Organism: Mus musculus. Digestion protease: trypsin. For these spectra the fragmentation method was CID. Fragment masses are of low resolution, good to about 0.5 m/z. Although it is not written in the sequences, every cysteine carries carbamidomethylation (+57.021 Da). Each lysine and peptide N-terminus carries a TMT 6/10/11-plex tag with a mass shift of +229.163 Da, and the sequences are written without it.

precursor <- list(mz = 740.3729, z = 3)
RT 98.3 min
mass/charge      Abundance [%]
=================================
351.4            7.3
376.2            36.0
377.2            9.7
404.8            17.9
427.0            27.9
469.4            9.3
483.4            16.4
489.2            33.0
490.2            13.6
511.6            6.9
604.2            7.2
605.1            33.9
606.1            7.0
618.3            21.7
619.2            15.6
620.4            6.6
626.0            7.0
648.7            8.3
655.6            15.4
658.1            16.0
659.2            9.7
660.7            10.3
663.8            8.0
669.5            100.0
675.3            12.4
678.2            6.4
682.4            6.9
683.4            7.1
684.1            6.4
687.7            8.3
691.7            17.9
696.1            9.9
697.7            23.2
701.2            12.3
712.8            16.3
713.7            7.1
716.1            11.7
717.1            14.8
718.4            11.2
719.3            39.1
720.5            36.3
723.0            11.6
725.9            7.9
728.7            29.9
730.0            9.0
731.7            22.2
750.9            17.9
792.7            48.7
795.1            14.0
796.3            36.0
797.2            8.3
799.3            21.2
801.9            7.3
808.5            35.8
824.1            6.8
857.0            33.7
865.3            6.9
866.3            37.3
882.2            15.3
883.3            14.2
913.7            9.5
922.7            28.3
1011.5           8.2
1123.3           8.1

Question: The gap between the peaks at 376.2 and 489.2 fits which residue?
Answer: That is a gap of 113.0, so it matches leucine or isoleucine (L/I) (residue mass 113.1).

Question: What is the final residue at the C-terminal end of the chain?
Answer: Residue: lysine (K).

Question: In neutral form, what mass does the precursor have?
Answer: Take the m/z, subtract 1.00728, multiply what remains by 3, and you get 2218.097 Da.

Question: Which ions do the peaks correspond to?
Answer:
669.5  b9 2+
719.3  y4
866.3  b12 2+
376.2  y1
605.1  b8 2+
857.0  b12-H2O 2+
489.2  y2
618.3  y3
750.9  b10 2+
483.4  b7 2+
712.8  y9 2+
490.2  y2 13C
675.3  y8-H2O 2+
377.2  y1 13C
1011.5  y6
684.1  y8 2+

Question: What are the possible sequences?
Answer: ELGEHGLY(ph)EYTELK (confidence 99%)

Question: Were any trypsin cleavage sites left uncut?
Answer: No.